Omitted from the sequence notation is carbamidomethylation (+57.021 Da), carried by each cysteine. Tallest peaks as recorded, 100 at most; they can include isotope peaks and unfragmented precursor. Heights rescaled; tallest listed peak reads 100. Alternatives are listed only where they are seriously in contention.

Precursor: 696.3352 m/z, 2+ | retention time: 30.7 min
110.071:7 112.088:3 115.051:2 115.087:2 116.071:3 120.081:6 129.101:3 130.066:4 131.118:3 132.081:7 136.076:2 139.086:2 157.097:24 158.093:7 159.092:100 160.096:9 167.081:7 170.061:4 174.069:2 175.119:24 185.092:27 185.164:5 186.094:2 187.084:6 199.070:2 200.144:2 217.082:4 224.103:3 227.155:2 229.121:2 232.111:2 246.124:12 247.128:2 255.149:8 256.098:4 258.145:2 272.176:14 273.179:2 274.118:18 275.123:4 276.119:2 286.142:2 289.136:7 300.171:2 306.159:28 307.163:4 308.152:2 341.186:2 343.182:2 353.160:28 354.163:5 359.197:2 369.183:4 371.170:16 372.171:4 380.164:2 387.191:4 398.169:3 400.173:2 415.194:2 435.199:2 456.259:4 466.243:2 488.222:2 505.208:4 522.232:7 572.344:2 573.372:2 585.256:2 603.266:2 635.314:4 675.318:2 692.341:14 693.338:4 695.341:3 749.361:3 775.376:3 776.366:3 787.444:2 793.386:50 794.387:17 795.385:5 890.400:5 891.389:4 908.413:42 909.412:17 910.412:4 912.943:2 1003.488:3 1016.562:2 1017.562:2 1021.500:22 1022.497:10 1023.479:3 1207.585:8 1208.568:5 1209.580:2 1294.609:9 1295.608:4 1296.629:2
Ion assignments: 175.12 y1, 306.16 y2, 435.20 y3, 522.23 y4, 635.31 y5, 692.34 y6, 793.39 y7, 908.41 y8, 1021.50 y9, 1207.59 y10, 1294.61 y11, 185.09 b2, 371.17 b3, 158.09 y1-NH3, 289.14 y2-NH3, 505.21 y4-NH3, 675.32 y6-NH3, 775.38 y7-H2O, 776.37 y7-NH3, 890.40 y8-H2O, 891.39 y8-NH3, 1003.49 y9-H2O, 167.08 b2-H2O, 353.16 b3-H2O, 466.24 b4-H2O, 157.10 a2, 199.07 int(DT-H2O), 217.08 int(DT), 246.12 int(SW-CO), 258.15 int(GLS), 272.18 int(WI-CO), 274.12 int(SW), 300.17 int(WI), 415.19 int(WID), 112.09 immonium R-NH3, 159.09 immonium W, 160.10 immonium W 13C, 186.09 b2 13C, 247.13 int(SW-CO) 13C, 273.18 int(WI-CO) 13C, 275.12 int(SW) 13C, 307.16 y2 13C, 354.16 b3-H2O 13C, 372.17 b3 13C, 693.34 y6 13C, 794.39 y7 13C, 795.39 y7 13C2, 909.41 y8 13C, 910.41 y8 13C2, 1022.50 y9 13C, 1295.61 y11 13C
Proposed sequence: PSWIDTGLSEMR - 99%
PTMs: none; Intensity explained: 81%; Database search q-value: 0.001; Protein: Alpha-crystallin B chain (Cryab, P23927); Taxon: Mus musculus; Neutral mass: 1390.656 Da; Stretches of unproven order: none

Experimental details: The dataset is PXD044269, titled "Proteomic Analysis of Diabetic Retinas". The sample was obtained from Mus musculus. Sample details: strain: C57BL/6J; material: retina; extract: global proteome (no glycan enrichment). Enzyme: trypsin. Fragmentation: HCD; instrument: LTQ Orbitrap Velos.